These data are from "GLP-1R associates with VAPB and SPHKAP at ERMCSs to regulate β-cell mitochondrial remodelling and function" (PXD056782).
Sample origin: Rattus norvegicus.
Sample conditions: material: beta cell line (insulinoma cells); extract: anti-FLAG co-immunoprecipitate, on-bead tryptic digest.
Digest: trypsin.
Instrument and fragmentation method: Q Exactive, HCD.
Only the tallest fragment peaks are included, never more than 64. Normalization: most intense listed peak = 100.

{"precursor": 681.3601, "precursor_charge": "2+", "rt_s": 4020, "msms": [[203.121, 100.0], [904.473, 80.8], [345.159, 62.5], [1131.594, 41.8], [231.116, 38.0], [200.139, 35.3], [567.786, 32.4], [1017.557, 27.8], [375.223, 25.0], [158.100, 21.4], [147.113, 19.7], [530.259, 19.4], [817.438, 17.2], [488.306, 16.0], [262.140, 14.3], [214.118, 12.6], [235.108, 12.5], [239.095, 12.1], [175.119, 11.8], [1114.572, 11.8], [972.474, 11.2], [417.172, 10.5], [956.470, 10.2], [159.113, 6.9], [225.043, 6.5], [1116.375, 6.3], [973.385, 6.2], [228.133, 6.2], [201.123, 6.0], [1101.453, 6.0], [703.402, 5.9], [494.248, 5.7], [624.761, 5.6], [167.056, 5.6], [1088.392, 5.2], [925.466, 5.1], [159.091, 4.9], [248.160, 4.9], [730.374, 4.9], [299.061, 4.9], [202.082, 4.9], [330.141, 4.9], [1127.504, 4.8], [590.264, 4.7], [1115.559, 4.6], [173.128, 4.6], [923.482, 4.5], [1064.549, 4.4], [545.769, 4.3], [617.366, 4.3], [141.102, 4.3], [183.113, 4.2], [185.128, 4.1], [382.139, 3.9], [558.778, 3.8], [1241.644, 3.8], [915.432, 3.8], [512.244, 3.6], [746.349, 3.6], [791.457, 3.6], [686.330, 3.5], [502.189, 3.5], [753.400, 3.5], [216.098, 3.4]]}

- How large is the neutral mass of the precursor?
  First m/z − 1.00728, then × 2: 1360.706 Da.

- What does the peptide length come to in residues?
  Number of residues: 12.

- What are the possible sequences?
  MVNISNSQILDK
Probability: 0.99
Next best: none

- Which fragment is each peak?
  y1 at 147.113, y2 at 262.140, y3 at 375.223, y4 at 488.306, y6 at 703.402, y7 at 817.438, y8 at 904.473, y9 at 1017.557, y10 at 1131.594, b2 at 231.116, b3 at 345.159, b7 at 746.349, y10-NH3 at 1114.572, a2 at 203.121, int. IS-CO at 173.128, int. IS-H2O at 183.113, int. NI-CO at 200.139, int. IS at 201.123, int. SN at 202.082, int. VN at 214.118, int. SQ at 216.098, int. NI at 228.133, int. NSQ at 330.141, int. SNSQ at 417.172